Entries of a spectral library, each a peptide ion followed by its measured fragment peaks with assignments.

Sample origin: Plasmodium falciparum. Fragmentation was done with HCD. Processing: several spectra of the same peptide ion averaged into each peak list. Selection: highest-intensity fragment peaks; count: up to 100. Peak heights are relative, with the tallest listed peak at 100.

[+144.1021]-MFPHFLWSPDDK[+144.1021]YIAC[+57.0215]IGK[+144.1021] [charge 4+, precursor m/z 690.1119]
pico 110.071 intens. 22 [imm. H]
pico 129.102 intens. 5
pico 130.065 intens. 23
pico 132.081 intens. 20
pico 136.076 intens. 27 [imm. Y]
pico 141.102 intens. 4
pico 142.065 intens. 7
pico 145.109 intens. 25 [whole tag]
pico 155.081 intens. 10
pico 157.097 intens. 4
pico 159.092 intens. 15 [imm. W]
pico 163.119 intens. 5
pico 183.112 intens. 8
pico 183.149 intens. 2
pico 207.124 intens. 14 [internal-PH-28]
pico 213.087 intens. 7 [internal-PD]
pico 226.082 intens. 4
pico 226.118 intens. 10
pico 228.183 intens. 4
pico 235.119 intens. 12 [internal-PH]
pico 246.193 intens. 6
pico 248.155 intens. 5 [a1]
pico 276.149 intens. 10 [b1]
pico 291.215 intens. 62 [y1]
pico 301.199 intens. 5
pico 307.173 intens. 8
pico 315.171 intens. 37
pico 329.169 intens. 50 [b4(2+)]
pico 348.237 intens. 82 [y2]
pico 382.187 intens. 6 [internal-FPH]
pico 388.232 intens. 5 [internal-DK[+144.1021]]
pico 388.267 intens. 19
pico 388.705 intens. 8
pico 390.284 intens. 11
pico 402.246 intens. 8
pico 402.703 intens. 27 [b5(2+)]
pico 404.299 intens. 13
pico 417.168 intens. 6
pico 420.284 intens. 9
pico 423.219 intens. 31 [b2]
pico 424.737 intens. 7
pico 445.247 intens. 5
pico 459.245 intens. 14 [b6(2+)]
pico 461.320 intens. 34 [y3]
pico 471.304 intens. 12
pico 499.311 intens. 4
pico 518.342 intens. 5
pico 520.272 intens. 8 [b3]
pico 522.267 intens. 5
pico 530.290 intens. 20
pico 534.817 intens. 10
pico 538.287 intens. 6
pico 542.342 intens. 37
pico 552.286 intens. 6 [b7(2+)]
pico 559.320 intens. 11
pico 586.796 intens. 12 [b8-18(2+)]
pico 592.329 intens. 9
pico 595.800 intens. 27 [b8(2+)]
pico 600.313 intens. 7 [internal-PDDK[+144.1021]]
pico 604.325 intens. 8 [y4-17]
pico 619.867 intens. 6
pico 620.370 intens. 7
pico 620.870 intens. 83 [y8(2+)]
pico 622.356 intens. 13
pico 629.334 intens. 31 [a4]
pico 657.330 intens. 100 [b4]
pico 664.378 intens. 4 [internal-DK[+144.1021]YI]
pico 677.883 intens. 4
pico 678.383 intens. 43 [y9(2+)]
pico 692.389 intens. 50 [y5]
pico 700.367 intens. 21
pico 735.898 intens. 10 [y10(2+)]
pico 750.895 intens. 14
pico 763.373 intens. 9 [internal-PDDK[+144.1021]Y]
pico 776.405 intens. 12 [a5]
pico 783.408 intens. 11
pico 783.924 intens. 10
pico 784.424 intens. 81 [y11(2+)]
pico 801.419 intens. 4
pico 804.397 intens. 15 [b5]
pico 805.474 intens. 12 [y6]
pico 818.933 intens. 5 [y12-18(2+)]
pico 827.436 intens. 8
pico 827.939 intens. 59 [y12(2+)]
pico 832.422 intens. 15
pico 850.406 intens. 7
pico 852.472 intens. 15
pico 876.459 intens. 7 [internal-PDDK[+144.1021]YI]
pico 911.975 intens. 5 [y13-18(2+)]
pico 917.481 intens. 11 [b6]
pico 920.482 intens. 4
pico 920.979 intens. 34 [y13(2+)]
pico 968.533 intens. 8 [y7]
pico 977.523 intens. 10 [y14(2+)]
Reliability: secure, 99%

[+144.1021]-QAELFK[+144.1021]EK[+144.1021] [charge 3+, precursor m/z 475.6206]
pico 110.071 intens. 2
pico 145.109 intens. 19 [whole tag]
pico 155.082 intens. 3
pico 162.136 intens. 5
pico 175.119 intens. 5
pico 182.092 intens. 3
pico 228.182 intens. 3
pico 246.193 intens. 4
pico 260.137 intens. 3
pico 273.168 intens. 5 [b1]
pico 291.215 intens. 57 [y1]
pico 301.199 intens. 7
pico 316.702 intens. 5
pico 317.191 intens. 2
pico 330.699 intens. 9
pico 346.731 intens. 7 [y3(2+)]
pico 370.258 intens. 2
pico 379.262 intens. 12
pico 387.248 intens. 3
pico 387.713 intens. 3
pico 388.213 intens. 67
pico 388.267 intens. 12
pico 389.179 intens. 5
pico 402.247 intens. 17 [y2-18]
pico 404.299 intens. 31
pico 405.259 intens. 4
pico 420.261 intens. 25 [y2]
pico 424.182 intens. 2
pico 429.785 intens. 3
pico 445.255 intens. 3 [a3]
pico 453.733 intens. 8
pico 462.279 intens. 14
pico 468.945 intens. 2
pico 469.279 intens. 4
pico 469.614 intens. 9 [prec-18(3+)]
pico 469.946 intens. 40 [prec-17(3+)]
pico 473.249 intens. 14 [b3]
pico 477.223 intens. 22
pico 496.277 intens. 3
pico 501.813 intens. 8
pico 502.263 intens. 8
pico 503.302 intens. 6 [b6(2+)]
pico 510.276 intens. 3
pico 516.293 intens. 2
pico 517.273 intens. 2
pico 517.383 intens. 8
pico 532.325 intens. 7 [y6-18(2+)]
pico 541.328 intens. 14 [y6(2+)]
pico 545.269 intens. 3
pico 548.354 intens. 8
pico 558.336 intens. 3 [a4]
pico 559.285 intens. 4
pico 566.335 intens. 5
pico 567.328 intens. 3
pico 567.822 intens. 8 [b7(2+)]
pico 575.364 intens. 12
pico 576.354 intens. 4
pico 576.847 intens. 59 [y7(2+)]
pico 582.850 intens. 4
pico 583.296 intens. 2
pico 585.300 intens. 17
pico 586.334 intens. 8 [b4]
pico 603.311 intens. 6
pico 614.283 intens. 20
pico 616.860 intens. 3
pico 621.851 intens. 2
pico 622.351 intens. 3
pico 623.357 intens. 5
pico 630.863 intens. 2
pico 631.313 intens. 9
pico 631.369 intens. 5
pico 631.870 intens. 41
pico 632.365 intens. 89
pico 639.871 intens. 16
pico 640.373 intens. 19
pico 640.876 intens. 100
pico 646.364 intens. 2
pico 648.423 intens. 16
pico 662.398 intens. 3 [internal-ELFK[+144.1021]]
pico 674.436 intens. 3 [y3-18]
pico 680.414 intens. 2
pico 692.455 intens. 12 [y3]
pico 695.419 intens. 8
pico 727.369 intens. 3
pico 757.520 intens. 4
pico 775.423 intens. 3
pico 808.504 intens. 6
pico 813.450 intens. 3
pico 824.419 intens. 4
pico 839.522 intens. 11 [y4]
pico 862.483 intens. 2
pico 906.457 intens. 3
pico 952.608 intens. 4 [y5]
pico 991.529 intens. 2
pico 1008.584 intens. 6
pico 1119.610 intens. 3
pico 1136.644 intens. 3
Reliability: secure, 99%